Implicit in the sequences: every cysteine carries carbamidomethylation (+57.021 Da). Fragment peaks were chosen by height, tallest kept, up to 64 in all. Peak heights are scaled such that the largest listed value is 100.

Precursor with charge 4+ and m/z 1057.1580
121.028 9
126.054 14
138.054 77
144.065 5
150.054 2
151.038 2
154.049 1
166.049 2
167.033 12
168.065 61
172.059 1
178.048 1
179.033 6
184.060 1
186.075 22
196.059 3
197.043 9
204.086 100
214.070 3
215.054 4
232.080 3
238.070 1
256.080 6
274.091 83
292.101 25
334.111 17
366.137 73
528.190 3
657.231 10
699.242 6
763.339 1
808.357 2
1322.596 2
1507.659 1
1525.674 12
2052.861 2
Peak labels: -
Peptide call: unassigned
Neutral mass: 4224.603 Da

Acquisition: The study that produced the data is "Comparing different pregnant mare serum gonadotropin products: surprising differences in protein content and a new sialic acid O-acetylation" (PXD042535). Sample organism: Equus caballus. The protease here was trypsin. The peptides were measured on Q Exactive.